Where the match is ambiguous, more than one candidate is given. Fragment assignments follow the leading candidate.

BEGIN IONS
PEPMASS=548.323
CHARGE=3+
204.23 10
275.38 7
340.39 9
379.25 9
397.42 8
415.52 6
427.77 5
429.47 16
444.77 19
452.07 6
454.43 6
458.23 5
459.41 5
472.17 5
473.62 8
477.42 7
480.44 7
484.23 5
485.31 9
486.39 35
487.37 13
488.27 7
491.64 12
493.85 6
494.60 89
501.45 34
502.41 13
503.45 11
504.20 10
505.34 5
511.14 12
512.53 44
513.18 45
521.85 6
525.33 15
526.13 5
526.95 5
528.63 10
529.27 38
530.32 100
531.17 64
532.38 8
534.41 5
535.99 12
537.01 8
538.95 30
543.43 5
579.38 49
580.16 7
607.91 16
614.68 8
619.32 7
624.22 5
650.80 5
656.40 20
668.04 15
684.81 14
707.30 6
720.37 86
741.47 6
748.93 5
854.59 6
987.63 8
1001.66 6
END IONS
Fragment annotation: 204.23 = y2; 275.38 = y3; 429.47 = y5; 444.77 = b7++; 452.07 = y10++; 485.31 = b8-H2O++; 486.39 = y6; 487.37 = y6 isotope; 494.60 = b8++; 501.45 = y11++; 525.33 = b4-H2O or y7-H2O; 579.38 = b10++; 656.40 = y8 or b12++; 684.81 = b13++; 720.37 = y15++ or b14++; 741.47 = b6; 748.93 = b15++; 987.63 = b8; 1001.66 = y11
Ranked matches:
1. (cam)-M(ox)KPLVVFVLGGPGAGK: medium, 70%
2. something else: very low, 30%
Observed mass: 1641.947 Da

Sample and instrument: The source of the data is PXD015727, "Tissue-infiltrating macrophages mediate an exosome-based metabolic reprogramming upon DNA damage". The sample is from Mus musculus. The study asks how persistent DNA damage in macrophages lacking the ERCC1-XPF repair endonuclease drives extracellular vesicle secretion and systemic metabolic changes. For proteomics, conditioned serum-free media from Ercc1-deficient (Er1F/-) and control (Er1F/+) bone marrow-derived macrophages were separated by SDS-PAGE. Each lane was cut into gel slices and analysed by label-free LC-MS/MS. Experimental condition: run type: fraction series; material: bone marrow-derived macrophage conditioned medium; medium: serum-free medium; time: 24 hours culture; extract: SDS-PAGE gel slices, in-gel trypsin digest. Digestion protease: trypsin. Instrument used: LTQ Orbitrap. Expect fragment mass errors of up to 0.5 m/z.